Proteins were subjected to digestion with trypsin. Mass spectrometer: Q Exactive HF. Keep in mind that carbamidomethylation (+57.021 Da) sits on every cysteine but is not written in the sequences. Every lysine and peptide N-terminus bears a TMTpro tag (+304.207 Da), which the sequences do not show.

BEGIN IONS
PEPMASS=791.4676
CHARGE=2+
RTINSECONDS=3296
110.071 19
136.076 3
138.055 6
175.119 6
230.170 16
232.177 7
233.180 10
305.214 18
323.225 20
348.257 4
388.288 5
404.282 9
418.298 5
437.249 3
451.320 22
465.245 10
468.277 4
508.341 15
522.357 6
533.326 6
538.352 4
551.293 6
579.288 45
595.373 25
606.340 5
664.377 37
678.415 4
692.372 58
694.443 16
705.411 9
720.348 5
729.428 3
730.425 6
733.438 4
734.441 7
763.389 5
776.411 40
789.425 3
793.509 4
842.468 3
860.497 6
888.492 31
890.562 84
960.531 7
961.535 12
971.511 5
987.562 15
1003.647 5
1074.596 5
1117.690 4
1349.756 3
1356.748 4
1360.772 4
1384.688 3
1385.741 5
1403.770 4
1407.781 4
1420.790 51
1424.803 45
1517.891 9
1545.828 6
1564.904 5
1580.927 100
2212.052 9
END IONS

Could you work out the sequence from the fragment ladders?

Charge 2+ and m/z 791.4676 put the neutral mass of the precursor at 1580.921 Da.

From a start of water plus a proton (19.018), the y ions read from the C-terminal end:
y1 451.320: +432.302 = K(+304.21)
y2 508.341: +57.021 = G
y3 595.373: +87.032 = S
y4 694.443: +99.070 = V
y5 793.509: +99.066 = V
y6 890.562: +97.053 = P
y7 1003.647: +113.085 = L/I
y8 1117.690: +114.043 = N
What is left from the last y ion to MH+: 464.24 = C(+57.02) with the terminal +304.21

b series | from N-terminus | start H+ (1.007):
b1 465.245: +464.238 = C(+57.02) with the terminal +304.21
b2 579.288: +114.043 = N
b3 692.372: +113.084 = L/I
b4 789.425: +97.053 = P
b5 888.492: +99.067 = V
b6 987.562: +99.070 = V
b7 1074.596: +87.034 = S
The last b ion falls 489.32 short of MH+ minus water, which corresponds to a gap, perhaps G + K(+304.21)

Answer: the peptide is CNIPVVSGK, with calculated mass 1580.921 Da. The masses do not tell L from I, so that choice is not read from the ladders.

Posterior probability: 0.99
Peak assignments: 305.214 (whole tag); 437.249 (a1); 451.320 (y1); 465.245 (b1); 508.341 (y2); 551.293 (a2); 579.288 (b2); 595.373 (y3); 664.377 (a3); 692.372 (b3); 694.443 (y4); 789.425 (b4); 793.509 (y5); 860.497 (a5); 888.492 (b5); 890.562 (y6); 987.562 (b6); 1003.647 (y7); 1074.596 (b7); 1117.690 (y8)